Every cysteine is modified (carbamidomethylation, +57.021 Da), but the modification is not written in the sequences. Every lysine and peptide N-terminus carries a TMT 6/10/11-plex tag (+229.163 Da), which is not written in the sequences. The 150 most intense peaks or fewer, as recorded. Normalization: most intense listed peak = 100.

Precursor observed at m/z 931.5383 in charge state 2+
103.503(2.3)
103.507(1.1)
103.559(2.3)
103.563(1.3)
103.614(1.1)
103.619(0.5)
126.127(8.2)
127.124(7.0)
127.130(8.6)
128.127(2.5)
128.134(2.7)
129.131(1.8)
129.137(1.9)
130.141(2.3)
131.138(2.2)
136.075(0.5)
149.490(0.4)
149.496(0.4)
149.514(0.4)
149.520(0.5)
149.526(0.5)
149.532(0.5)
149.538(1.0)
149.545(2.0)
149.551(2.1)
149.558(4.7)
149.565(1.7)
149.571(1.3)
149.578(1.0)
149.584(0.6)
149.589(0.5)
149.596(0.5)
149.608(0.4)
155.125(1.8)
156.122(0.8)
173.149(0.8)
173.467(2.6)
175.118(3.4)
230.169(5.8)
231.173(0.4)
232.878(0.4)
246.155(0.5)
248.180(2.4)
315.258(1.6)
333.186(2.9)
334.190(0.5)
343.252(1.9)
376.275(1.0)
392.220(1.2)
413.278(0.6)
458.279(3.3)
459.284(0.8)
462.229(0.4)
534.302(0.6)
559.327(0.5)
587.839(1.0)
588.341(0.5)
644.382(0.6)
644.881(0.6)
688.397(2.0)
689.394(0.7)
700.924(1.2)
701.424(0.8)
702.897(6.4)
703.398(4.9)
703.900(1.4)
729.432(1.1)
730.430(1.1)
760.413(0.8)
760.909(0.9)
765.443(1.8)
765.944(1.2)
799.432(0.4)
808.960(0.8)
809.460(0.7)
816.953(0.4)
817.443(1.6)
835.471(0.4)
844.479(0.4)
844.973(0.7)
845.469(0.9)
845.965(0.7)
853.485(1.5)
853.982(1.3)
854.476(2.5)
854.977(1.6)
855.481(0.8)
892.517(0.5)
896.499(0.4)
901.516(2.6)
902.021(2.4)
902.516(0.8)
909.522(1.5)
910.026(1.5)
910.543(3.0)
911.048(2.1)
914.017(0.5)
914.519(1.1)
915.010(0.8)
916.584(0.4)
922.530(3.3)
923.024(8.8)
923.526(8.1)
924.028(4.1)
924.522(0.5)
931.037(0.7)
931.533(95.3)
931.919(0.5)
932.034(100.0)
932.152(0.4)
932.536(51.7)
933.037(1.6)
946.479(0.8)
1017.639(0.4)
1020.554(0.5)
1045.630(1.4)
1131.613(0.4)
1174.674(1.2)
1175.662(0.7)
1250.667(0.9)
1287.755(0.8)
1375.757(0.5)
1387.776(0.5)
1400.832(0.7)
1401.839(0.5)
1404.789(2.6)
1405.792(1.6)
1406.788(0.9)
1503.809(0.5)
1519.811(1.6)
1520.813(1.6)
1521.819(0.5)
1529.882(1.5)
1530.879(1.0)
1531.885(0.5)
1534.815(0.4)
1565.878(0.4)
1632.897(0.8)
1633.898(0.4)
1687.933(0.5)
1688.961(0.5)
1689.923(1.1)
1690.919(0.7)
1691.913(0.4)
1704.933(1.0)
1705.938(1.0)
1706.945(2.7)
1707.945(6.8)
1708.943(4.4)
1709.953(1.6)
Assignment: IDTKEEILESAR, probability 90%
Mods: only the fixed ones
Formula: C75[13C]8H142N18[15N]2O27
Explained intensity: 80%
From protein: Mannan endo-1,6-alpha-mannosidase (CTHT_0020800, G0S3F2)
Residues: 36-47
Neutral mass: 1861.062 Da
Order taken from the database: none
Peaks accounted for: y1+ = 175.12; y2+ = 246.16; y3+ = 333.19; y4+ = 462.23; y6+ = 688.40; y7+ = 817.44; y8+ = 946.48; y10+ = 1404.79; y10++ = 702.90; y11+ = 1519.81; y11++ = 760.41; b1+ = 343.25; b2+ = 458.28; b3+ = 559.33; b4+ = 916.58; b5+ = 1045.63; b6+ = 1174.67; b6++ = 587.84; b7+ = 1287.76; b7++ = 644.38; b8+ = 1400.83; b8++ = 700.92; b9+ = 1529.88; b9++ = 765.44; b10++ = 808.96; b11+ = 1687.93; b11++ = 844.48; y7-H2O+ = 799.43; y10-NH3+ = 1387.78; b11-H2O++ = 835.47; a1+ = 315.26; precursor-H2O++ = 922.53; precursor-NH3++ = 923.02; precursor++ = 931.53; internal KEEI = 729.43; whole tag = 230.17; tag reporter = 126.13; tag reporter = 127.12; tag reporter = 127.13; tag reporter = 128.13; tag reporter = 128.13; tag reporter = 129.13; tag reporter = 129.14; tag reporter = 130.14; tag reporter = 131.14; whole tag isotope = 231.17; y3+ isotope = 334.19; b2+ isotope = 459.28; b6++ isotope = 588.34; b7++ isotope = 644.88; y6+ isotope = 689.39; b8++ isotope = 701.42; y10++ isotope = 703.40; y10++ 2nd isotope = 703.90; y11++ isotope = 760.91; b9++ isotope = 765.94; b10++ isotope = 809.46; b11++ isotope = 844.97; b11++ 2nd isotope = 845.47; b11++ 3rd isotope = 845.97; precursor-NH3++ isotope = 923.53; precursor-NH3++ 2nd isotope = 924.03; precursor-NH3++ 3rd isotope = 924.52; precursor++ isotope = 932.03; precursor++ 2nd isotope = 932.54; precursor++ 3rd isotope = 933.04; b8+ isotope = 1401.84; y10+ isotope = 1405.79; y10+ 2nd isotope = 1406.79; y11+ isotope = 1520.81; y11+ 2nd isotope = 1521.82; b9+ isotope = 1530.88; b9+ 2nd isotope = 1531.89

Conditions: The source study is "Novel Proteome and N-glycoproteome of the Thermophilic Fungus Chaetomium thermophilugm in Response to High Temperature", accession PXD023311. The sample was obtained from Thermochaetoides thermophila. Conditions of this sample: strain: CGMCC 3.17990; material: mycelium; medium: CCM medium; time: 3 days growth; temperature: 30, 50 and 55 °C mixed in one TMT set; fraction: 12. The sample was digested using trypsin. Spectra were acquired by HCD fragmentation; the instrument was Q Exactive Plus.